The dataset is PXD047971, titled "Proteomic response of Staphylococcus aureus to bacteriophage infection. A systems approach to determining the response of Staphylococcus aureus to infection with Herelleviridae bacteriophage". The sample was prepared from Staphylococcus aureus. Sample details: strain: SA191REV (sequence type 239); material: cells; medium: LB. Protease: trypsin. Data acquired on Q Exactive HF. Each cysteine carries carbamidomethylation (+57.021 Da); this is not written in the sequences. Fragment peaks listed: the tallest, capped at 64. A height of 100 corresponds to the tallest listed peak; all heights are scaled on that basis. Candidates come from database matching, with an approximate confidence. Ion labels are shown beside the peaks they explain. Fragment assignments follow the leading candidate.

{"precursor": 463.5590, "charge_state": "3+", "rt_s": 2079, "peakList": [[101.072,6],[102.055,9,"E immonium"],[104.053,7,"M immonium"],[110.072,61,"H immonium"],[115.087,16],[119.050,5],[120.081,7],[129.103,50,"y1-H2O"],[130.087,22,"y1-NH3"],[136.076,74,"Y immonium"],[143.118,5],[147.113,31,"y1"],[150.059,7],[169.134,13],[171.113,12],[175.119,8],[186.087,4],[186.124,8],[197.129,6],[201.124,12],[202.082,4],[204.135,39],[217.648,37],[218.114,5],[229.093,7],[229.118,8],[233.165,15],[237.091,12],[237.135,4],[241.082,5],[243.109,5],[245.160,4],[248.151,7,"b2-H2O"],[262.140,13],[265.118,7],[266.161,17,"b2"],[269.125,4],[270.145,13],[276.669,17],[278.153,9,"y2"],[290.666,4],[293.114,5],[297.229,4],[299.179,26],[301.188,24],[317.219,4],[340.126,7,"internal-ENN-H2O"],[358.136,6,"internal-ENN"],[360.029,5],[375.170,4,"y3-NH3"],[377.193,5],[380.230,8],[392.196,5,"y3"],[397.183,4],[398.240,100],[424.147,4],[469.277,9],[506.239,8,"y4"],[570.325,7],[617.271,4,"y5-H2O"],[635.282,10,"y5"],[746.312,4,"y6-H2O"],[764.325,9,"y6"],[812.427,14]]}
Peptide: HKPVYEENNMK [confident]
Chemical formula: C60H93N17O19S
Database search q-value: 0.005
Taxon: Staphylococcus aureus
Order not fixed by the main ion series: H1-K2, P3-Y5